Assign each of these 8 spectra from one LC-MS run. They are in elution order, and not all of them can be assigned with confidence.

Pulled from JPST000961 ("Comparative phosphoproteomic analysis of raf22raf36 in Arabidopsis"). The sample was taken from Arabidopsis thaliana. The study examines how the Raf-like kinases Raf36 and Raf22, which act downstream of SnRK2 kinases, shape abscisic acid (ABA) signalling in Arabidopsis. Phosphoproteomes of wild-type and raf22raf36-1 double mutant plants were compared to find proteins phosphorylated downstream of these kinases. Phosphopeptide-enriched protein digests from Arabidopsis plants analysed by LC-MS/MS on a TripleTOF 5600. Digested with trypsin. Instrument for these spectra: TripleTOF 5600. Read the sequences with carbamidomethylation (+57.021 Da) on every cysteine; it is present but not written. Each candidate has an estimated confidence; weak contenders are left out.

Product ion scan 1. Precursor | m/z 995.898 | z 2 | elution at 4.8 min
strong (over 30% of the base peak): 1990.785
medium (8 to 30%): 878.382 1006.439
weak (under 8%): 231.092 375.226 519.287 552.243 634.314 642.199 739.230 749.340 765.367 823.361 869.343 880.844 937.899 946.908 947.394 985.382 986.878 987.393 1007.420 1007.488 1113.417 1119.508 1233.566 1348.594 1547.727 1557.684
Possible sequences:
- TESS[Phospho]SADNIQEDDGSSLR (35%)
- TESSS[Phospho]ADNIQEDDGSSLR (30%)
- TES[Phospho]SSADNIQEDDGSSLR (30%)
Matched peaks (first sequence):
519.287  y5
634.314  y6
749.340  y7
878.382  y8
880.844  y16^2
946.908  prec-H3PO4^2
1006.439  y9
1233.566  y11
1348.594  y12
1990.785  prec

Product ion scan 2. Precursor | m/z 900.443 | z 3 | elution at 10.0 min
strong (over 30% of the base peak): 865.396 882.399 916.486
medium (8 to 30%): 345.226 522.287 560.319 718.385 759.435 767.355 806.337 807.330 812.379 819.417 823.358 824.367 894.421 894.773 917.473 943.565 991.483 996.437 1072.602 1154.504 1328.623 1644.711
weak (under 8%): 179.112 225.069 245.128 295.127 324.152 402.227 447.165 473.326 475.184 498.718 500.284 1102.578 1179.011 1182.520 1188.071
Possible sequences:
- LVLFGGATALEGNSGGTGT[Phospho]PTSAGSAGIR (80%)
- LVLFGGATALEGNSGGT[Phospho]GTPTSAGSAGIR (5%)
Matched peaks (first sequence):
345.226  y3
560.319  y6
718.385  y8
759.435  b8
819.417  y9
894.421  prec-H2O^3
894.773  prec-NH3^3
916.486  y10
943.565  b10
1072.602  b11
1154.504  y12
1179.011  y26-NH3^2

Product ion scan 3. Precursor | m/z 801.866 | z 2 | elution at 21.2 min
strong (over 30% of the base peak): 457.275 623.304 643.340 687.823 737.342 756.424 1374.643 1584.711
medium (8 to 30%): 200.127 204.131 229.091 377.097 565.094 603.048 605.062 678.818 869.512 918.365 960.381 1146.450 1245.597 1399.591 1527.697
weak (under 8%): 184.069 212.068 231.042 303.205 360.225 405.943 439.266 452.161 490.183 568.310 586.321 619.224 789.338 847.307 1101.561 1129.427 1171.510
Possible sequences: no peptide assigned

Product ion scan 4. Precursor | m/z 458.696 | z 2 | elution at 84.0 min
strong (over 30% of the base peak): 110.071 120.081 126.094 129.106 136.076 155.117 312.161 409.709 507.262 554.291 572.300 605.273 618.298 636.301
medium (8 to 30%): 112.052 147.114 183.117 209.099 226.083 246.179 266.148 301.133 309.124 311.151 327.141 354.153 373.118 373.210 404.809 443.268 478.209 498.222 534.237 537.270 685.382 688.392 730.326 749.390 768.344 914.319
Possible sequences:
- S[Phospho]LENM[Oxidation]VK (90%)
Mods: phosphorylation on S1 and oxidation on M5
Formula: C34H62N9O16PS
Protein: Protein DJ-1 homolog A (DJ1A, Q9FPF0)
Matched peaks:
147.114  y1
246.179  y2
312.161  b3-H3PO4
409.709  prec-H3PO4^2
507.262  y4
618.298  y5-H2O
636.301  y5
749.390  y6

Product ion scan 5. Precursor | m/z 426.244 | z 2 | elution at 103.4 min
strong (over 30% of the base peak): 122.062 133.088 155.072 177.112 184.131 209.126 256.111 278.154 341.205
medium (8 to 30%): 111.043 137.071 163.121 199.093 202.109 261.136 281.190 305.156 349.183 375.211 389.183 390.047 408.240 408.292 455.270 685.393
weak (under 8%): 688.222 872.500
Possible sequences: not identified

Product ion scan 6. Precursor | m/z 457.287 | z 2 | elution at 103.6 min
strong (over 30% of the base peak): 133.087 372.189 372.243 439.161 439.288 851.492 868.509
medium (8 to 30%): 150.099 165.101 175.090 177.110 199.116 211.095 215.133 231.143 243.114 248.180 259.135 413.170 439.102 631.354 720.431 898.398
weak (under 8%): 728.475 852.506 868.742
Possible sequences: unassigned

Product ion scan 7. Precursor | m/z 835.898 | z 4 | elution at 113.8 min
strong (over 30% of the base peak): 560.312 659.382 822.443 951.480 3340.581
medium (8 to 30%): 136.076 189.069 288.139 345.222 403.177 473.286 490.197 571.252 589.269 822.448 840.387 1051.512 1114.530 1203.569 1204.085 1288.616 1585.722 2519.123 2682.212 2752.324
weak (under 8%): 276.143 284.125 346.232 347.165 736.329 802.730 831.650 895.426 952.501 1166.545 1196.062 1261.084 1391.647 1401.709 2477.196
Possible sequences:
- GMVDSVFQAPM[Oxidation]GTGTHHAVLSSYEYVSQGLR (98%)
Mods: oxidation on M11
Formula: C145H222N40O47S2
Matched peaks:
136.076  immonium Y
189.069  b2
288.139  b3
345.222  y3
473.286  y4
490.197  b5
560.312  y5
571.252  b6-H2O
589.269  b6
659.382  y6
736.329  b7
802.730  y22^3
822.448  y7
831.650  prec-NH3^4
840.387  b24^3
951.480  y8
1051.512  y29^3
1203.569  y22^2
1288.616  y11
1401.709  y12
2477.196  y23
2519.123  b24
2682.212  b25
2752.324  y25
3340.581  prec

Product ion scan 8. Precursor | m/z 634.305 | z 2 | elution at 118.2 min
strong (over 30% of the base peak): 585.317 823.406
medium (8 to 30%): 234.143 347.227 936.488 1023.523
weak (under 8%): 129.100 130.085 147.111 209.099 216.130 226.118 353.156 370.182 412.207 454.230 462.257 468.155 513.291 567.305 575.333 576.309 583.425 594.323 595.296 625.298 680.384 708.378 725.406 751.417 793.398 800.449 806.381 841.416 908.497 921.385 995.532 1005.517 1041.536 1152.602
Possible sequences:
- SGS[Phospho]RPQLDLSK (65%)
- S[Phospho]GSRPQLDLSK (30%)
Matched peaks (first sequence):
129.100  y1-H2O
130.085  y1-NH3
147.111  y1
216.130  y2-H2O
226.118  int(PQ)
234.143  y2
347.227  y3
370.182  b4-H3PO4
412.207  b8-H3PO4^2
454.230  int(PQLD)
462.257  y4
468.155  b4
513.291  y9-H3PO4^2
575.333  y5
585.317  prec-H3PO4^2
595.296  b6-H3PO4
625.298  prec-H2O^2
708.378  b7-H3PO4
800.449  y7
823.406  b8-H3PO4
921.385  b8
936.488  b9-H3PO4
1023.523  b10-H3PO4